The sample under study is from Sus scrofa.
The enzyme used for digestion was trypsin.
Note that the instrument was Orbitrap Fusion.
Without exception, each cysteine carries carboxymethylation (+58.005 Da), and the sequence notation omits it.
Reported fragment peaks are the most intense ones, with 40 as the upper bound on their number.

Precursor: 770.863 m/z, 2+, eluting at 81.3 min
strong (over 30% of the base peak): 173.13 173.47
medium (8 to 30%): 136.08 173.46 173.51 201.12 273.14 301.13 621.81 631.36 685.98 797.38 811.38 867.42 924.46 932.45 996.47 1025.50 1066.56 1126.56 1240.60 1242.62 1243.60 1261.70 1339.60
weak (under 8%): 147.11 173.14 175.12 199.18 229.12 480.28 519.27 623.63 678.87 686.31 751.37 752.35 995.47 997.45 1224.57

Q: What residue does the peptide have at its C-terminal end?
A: R (arginine).

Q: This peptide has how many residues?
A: Residue count: 12.

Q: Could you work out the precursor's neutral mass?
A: 1539.711 Da, the result of (m/z minus 1.00728) times 2.

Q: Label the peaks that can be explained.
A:
| m/z | ion |
|---|---|
| 175.12 | y1 |
| 519.27 | y4 |
| 811.38 | y6 |
| 924.46 | y7 |
| 1025.50 | y8 |
| 1126.56 | y9 |
| 1240.60 | y10 |
| 301.13 | b2 |
| 273.14 | a2 |
| 136.08 | immonium Y |

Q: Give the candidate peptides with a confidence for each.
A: NWNTTLYEGTWR, very strong

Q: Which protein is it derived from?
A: Calpain-1 catalytic subunit (CAPN1, P35750), residues 365 to 376; number of other genes with the same peptide: 7.